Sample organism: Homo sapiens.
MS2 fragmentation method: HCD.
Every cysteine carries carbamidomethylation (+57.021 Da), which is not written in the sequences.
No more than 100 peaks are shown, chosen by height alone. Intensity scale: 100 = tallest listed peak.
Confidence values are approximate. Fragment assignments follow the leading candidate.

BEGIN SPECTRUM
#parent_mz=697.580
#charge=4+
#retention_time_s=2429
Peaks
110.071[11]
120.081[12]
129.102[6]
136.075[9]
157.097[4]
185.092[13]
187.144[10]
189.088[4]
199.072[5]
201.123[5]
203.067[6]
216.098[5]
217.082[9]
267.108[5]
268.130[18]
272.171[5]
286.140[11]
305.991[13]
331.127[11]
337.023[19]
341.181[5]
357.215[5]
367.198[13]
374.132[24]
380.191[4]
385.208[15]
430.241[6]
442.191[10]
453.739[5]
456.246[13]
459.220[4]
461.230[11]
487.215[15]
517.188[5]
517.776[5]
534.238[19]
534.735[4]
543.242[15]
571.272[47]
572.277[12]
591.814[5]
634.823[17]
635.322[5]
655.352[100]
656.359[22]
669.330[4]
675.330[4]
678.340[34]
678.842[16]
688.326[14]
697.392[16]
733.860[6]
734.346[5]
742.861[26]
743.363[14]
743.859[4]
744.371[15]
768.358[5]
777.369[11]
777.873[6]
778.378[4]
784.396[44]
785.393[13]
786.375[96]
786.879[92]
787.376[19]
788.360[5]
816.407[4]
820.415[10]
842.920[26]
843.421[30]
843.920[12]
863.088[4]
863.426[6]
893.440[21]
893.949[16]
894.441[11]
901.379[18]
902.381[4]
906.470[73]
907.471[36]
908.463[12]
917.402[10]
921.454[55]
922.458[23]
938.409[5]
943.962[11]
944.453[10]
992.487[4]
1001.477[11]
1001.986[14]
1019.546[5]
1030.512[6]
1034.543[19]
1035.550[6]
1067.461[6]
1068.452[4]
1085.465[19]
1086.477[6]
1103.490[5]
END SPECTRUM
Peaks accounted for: 272.171 is y2+ +PR, 430.241 is y4+ +GT, 655.352 is y6+ +PQ, 784.396 is y7+ +E, 921.454 is y8+ +H, 461.230 is y8++, 1034.543 is y9+ +L, 517.776 is y9++, 634.823 is y11++ +SF, 678.340 is y12++ +S, 742.861 is y13++ +E, 842.920 is y15++ +LS, 893.440 is y16++ +T, 943.962 is y17++ +T, 1001.477 is y18++ +D, 185.092 is b2+ +PS, 286.140 is b3+ +T, 385.208 is b4+ +V, 456.246 is b5+ +A, 571.272 is b6+ +D, 901.379 is b9+ +SQD, 1103.490 is b11+ +TT, 669.330 is y12-H2O++, 733.860 is y13-H2O++, 734.346 is y13-NH3++, 777.369 is y14-H2O++, 268.130 is b3-H2O+, 367.198 is b4-H2O+, 768.358 is b8-H2O+, 1085.465 is b11-H2O+, 157.097 is a2+, 357.215 is a4+, 189.088 is internal-ST, 199.072 is internal-DT-H2O, 201.123 is internal-TV, 203.067 is internal-DS, 216.098 is internal-SQ, 217.082 is internal-DT, 267.108 is internal-HE, 331.127 is internal-DSQ, 380.191 is internal-LHE, 110.071 is H immonium, 120.081 is F immonium, 572.277 is b6+ isotope, 635.322 is y11++ isotope, 656.359 is y6+ isotope, 678.842 is y12++ isotope, 743.363 is y13++ isotope, 743.859 is y13++ 2nd isotope, 777.873 is y14-H2O++ isotope, 778.378 is y14-H2O++ 2nd isotope, 785.393 is y7+ isotope, 843.421 is y15++ isotope, 843.920 is y15++ 2nd isotope, 893.949 is y16++ isotope, 902.381 is b9+ isotope, 922.458 is y8+ isotope, 1001.986 is y18++ isotope, 1035.550 is y9+ isotope, 1086.477 is b11-H2O+ isotope
Best candidate: PSTVADSQDTTLSESSFLHEPQGTPR 99%
Modified residues: none
Chemical formula: C117H183N33O46
Matched intensity: 58%
Bond coverage: 18 of 25
Protein match: Protein phosphatase Slingshot homolog 1 (SSH1, Q8WYL5)
Protein positions: 998-1023
Residues whose order the peaks leave open: P1-S2, S7-Q8, L12-S13, S16-F17, P21-Q22, G23-T24, P25-R26